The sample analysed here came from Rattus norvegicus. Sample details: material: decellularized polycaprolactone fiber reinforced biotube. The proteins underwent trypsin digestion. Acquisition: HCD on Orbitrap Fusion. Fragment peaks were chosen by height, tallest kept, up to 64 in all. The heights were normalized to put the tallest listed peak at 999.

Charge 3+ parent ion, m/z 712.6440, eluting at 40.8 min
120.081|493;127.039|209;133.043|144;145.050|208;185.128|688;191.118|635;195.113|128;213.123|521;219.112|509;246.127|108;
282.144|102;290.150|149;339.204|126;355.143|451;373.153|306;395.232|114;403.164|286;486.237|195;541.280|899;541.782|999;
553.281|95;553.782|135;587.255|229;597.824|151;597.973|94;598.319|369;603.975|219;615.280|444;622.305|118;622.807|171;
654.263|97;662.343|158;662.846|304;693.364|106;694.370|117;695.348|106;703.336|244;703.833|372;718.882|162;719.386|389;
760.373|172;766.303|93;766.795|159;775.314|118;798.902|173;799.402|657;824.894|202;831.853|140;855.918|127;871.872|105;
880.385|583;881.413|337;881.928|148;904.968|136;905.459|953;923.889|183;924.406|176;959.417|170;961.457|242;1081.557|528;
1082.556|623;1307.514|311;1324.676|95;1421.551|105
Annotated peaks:
ion	m/z
y10	1307.514
y10++	654.263
y11	1421.551
y12++	775.314
y13++	831.853
y15++	923.889
y16++	959.417
b2	219.112
b3	290.150
y12-H2O++	766.303
y12-NH3++	766.795
a2	191.118
PLQ internal	339.204
F immonium	120.081
C(cam) immonium	133.043
Rank 1: AFASPLQNPDNHC(cam)FC(cam)TEK, probability 90%
Chemical formula: C91H134N26O30S2
Matched intensity: 19%
Backbone bonds with an ion: 6 of 17
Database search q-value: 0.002